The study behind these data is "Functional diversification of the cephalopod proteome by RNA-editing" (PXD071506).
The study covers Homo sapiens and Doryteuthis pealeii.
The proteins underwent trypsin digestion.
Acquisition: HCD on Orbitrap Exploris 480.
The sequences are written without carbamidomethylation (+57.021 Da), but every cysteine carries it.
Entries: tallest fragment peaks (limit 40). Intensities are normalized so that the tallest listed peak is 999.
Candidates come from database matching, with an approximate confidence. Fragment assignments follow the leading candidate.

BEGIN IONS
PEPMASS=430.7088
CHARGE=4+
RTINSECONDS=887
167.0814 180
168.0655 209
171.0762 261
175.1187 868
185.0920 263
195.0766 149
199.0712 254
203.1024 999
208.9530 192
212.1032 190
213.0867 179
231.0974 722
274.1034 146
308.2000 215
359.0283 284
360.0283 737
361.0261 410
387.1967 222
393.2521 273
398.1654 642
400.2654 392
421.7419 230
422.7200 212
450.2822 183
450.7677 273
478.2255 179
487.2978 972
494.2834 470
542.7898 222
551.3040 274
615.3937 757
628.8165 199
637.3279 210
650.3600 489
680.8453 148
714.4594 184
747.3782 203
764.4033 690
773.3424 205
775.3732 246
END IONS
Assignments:
y1: 175.1187
y3: 400.2654
y4: 487.2978
y5: 615.3937
y5 2+: 308.2000
y6: 714.4594
y7 2+: 393.2521
y8 2+: 450.7677
y9 2+: 494.2834
y10 2+: 551.3040
y12 2+: 637.3279
y13 2+: 680.8453
b2: 231.0974
y10-NH3 2+: 542.7898
y12-NH3 2+: 628.8165
b2-H2O: 213.0867
a2: 203.1024
internal-SP-H2O: 167.0814
internal-SP: 185.0920
internal-ESG: 274.1034
Putative IDs:
#1 TEESGN(deam)NSDAVKSPKR: 85%
#2 TEESGNN(deam)SDAVKSPKR: 10%
Elemental formula: C68H114N22O30
Error: -0.6 ppm
Intensity explained: 56%
Backbone bonds with an ion: 12 of 15
From protein: Anion exchange protein (Q8I8G6)
Observed mass: 1718.806 Da
Stretches of unproven order: T1-E2, G5-N6, P14-K15